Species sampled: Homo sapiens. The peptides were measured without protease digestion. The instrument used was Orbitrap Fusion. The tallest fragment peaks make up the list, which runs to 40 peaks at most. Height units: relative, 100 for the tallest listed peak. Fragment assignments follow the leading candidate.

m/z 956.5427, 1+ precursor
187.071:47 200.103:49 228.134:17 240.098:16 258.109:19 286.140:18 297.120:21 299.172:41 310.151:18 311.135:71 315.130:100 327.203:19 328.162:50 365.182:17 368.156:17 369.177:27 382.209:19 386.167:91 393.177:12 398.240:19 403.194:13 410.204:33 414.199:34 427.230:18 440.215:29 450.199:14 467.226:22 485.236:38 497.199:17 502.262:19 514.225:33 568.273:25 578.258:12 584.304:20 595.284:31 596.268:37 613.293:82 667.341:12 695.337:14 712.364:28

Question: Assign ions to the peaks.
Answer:
b2+ 187.071
b3+ 315.130
b4+ 386.167
b5+ 514.225
b6+ 613.293
b7+ 712.364
b4-H2O+ 368.156
b5-NH3+ 497.199
b6-H2O+ 595.284
b6-NH3+ 596.268
b7-NH3+ 695.337
internal QA 200.103
internal QV 228.134
internal EQ-H2O 240.098
internal EQ 258.109
internal AQV 299.172
internal QVV 327.203
internal QAQ 328.162
internal AQVV 398.240
internal QAQV 427.230

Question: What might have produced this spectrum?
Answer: GEQAQVVII (0.98)

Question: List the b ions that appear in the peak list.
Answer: b2, b3, b4, b5, b6 and b7.

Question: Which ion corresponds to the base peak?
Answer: The ion b3+ accounts for m/z 315.130: the first 3 residues (GEQ), charge 1+.

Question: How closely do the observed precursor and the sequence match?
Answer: The theoretical value, m/z 956.5411, yields a relative error of +1.6 ppm.

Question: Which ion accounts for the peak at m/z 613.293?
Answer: The m/z 613.293 peak is b6+, meaning the first 6 residues (GEQAQV), charge 1+.